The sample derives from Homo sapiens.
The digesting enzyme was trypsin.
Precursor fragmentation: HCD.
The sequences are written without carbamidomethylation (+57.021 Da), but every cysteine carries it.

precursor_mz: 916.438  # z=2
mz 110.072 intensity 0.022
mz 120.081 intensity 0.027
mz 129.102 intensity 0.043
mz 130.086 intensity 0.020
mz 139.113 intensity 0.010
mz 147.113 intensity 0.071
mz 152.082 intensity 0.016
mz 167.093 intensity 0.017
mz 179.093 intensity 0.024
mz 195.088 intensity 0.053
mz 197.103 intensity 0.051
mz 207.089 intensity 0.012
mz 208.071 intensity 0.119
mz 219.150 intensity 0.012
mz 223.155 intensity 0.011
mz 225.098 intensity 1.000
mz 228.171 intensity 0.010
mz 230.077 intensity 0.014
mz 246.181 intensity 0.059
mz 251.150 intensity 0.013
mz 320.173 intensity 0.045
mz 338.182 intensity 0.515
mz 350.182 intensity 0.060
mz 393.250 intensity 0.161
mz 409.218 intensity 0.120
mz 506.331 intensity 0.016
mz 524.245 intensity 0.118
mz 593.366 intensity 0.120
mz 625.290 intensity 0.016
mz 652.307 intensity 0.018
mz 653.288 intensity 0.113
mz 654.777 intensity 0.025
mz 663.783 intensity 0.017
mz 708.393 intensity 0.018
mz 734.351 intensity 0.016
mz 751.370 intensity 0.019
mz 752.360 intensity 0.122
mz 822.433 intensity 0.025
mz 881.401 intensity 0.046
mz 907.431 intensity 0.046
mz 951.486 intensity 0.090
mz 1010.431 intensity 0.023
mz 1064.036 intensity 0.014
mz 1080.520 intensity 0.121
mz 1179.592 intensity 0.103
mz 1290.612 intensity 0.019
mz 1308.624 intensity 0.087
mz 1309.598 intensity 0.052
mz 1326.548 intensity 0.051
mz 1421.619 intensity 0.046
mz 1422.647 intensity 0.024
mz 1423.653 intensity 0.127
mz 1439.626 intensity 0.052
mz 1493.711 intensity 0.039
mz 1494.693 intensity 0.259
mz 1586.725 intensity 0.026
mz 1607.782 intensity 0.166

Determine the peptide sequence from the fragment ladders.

Neutral mass 1830.861 Da (precursor m/z 916.438, 2+).

y fragments, read from the C-terminus, starting with one water and one proton (19.018):
y1 147.113: +128.095 = K
y2 246.181: +99.068 = V
y3 393.250: +147.069 = F
y4 506.331: +113.081 = L/I
y5 593.366: +87.035 = S
y6 708.393: +115.027 = D
y7 822.433: +114.040 = N
y8 951.486: +129.053 = E
y9 1080.520: +129.034 = E
y10 1179.592: +99.072 = V
y11 1308.624: +129.032 = E
y12 1423.653: +115.029 = a gap consistent with D
y13 1494.693: +71.040 = A
y14 1607.782: +113.089 = L/I
What is left from the last y ion to MH+: 224.09 = perhaps H + S (order unknown)

b-ion series, N-terminus onward, starting at 1.007 (a proton):
b2 225.098: +224.091 = perhaps H + S (order unknown)
b3 338.182: +113.084 = L/I
b4 409.218: +71.036 = A
b5 524.245: +115.027 = a gap consistent with D
b6 653.288: +129.043 = E
b7 752.360: +99.072 = V
b8 881.401: +129.041 = E
b9 1010.431: +129.030 = E
b? 1326.548: +316.117 = perhaps C(+57.02) + R (order unknown)
b? 1439.626: +113.078 = L/I
MH+ less water exceeds the last b ion by 374.23, corresponding to a gap, left open

These singly charged ions give only part of the sequence: {224.091}LA{115.027}EVEENDSLFVK. L is written for L/I.

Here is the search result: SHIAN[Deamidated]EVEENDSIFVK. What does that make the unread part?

SH accounts for the 224.091 gap (calc. 224.091).
N[Deamidated] accounts for the 115.027 gap (calc. 115.027).
Calculated mass 1830.864 Da; observed 1830.861 Da.

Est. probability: 0.99
Fragment assignments:
y1	147.113
y2	246.181
y3	393.250
y4	506.331
y5	593.366
y6	708.393
y7	822.433
y8	951.486
y9	1080.520
y10	1179.592
y11	1308.624
y12	1423.653
y13	1494.693
y14	1607.782
b2	225.098
b3	338.182
b4	409.218
b5	524.245
b6	653.288
b7	752.360
b8	881.401
b9	1010.431
b12	1326.548
b12^2	663.783
b13	1439.626
y1-H2O	129.102
y1-NH3	130.086
y2-H2O	228.171
y11-H2O	1290.612
b2-H2O	207.089
b3-H2O	320.173
b7-H2O	734.351
b12-H2O^2	654.777
b13-H2O	1421.619
a2	197.103
a6	625.290
precursor-H2O^2	907.431
int(HI-CO)	223.155
int(ND)	230.077
int(HI)	251.150
H immonium	110.072
F immonium	120.081